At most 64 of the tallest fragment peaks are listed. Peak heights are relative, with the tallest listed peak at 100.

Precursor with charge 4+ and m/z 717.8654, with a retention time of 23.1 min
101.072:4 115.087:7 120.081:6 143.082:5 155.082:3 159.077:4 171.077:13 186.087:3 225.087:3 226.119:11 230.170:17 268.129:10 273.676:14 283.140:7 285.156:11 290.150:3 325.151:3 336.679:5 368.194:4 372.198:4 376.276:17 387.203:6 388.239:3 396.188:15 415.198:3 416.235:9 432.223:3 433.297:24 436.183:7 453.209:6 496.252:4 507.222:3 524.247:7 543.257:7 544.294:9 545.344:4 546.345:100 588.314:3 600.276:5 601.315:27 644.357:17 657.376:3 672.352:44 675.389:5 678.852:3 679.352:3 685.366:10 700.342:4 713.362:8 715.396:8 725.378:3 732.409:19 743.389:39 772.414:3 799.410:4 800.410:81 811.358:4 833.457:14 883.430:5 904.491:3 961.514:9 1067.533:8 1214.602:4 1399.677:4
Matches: {"(+229.16)-GEQGAAGPP(+15.99)GFQGLP(+15.99)GPQGATGEP(+15.99)GK(+229.16)": 0.65, "something unlisted": 0.35}
Peak identities:
ion	m/z
y1	376.276
y2	433.297
y3	546.345
y3++	273.676
y4	675.389
y5	732.409
y6	833.457
y7	904.491
y8	961.514
y12++	678.852
b2	416.235
b3	544.294
b4	601.315
b5	672.352
b6	743.389
b7	800.410
b10	1067.533
b11	1214.602
b13	1399.677
y4-H2O	657.376
b6-H2O	725.378
a2	388.239
a5	644.357
a6	715.396
a7	772.414
parent-H2O++++	713.362
internal-AA-CO	115.087
internal-AA	143.082
internal-GP	155.082
internal-TG	159.077
internal-P(+15.99)G	171.077
internal-QG	186.087
internal-PQ	226.119
internal-GPP(+15.99)	268.129
internal-GPQ	283.140
internal-GPP(+15.99)G	325.151
internal-P(+15.99)GPQ	396.188
internal-PP(+15.99)GF	415.198
internal-P(+15.99)GPQG	453.209
internal-P(+15.99)GPQGA	524.247
internal-PP(+15.99)GFQ	543.257
internal-PP(+15.99)GFQG	600.276
Q immonium	101.072
F immonium	120.081
whole tag	230.170
y12++ iso1	679.352

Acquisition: The biological material was derived from Danio rerio. Experimental condition: material: testis; time: 21 days exposure. Peptides were generated by digestion with trypsin. Acquisition instrument: Q Exactive.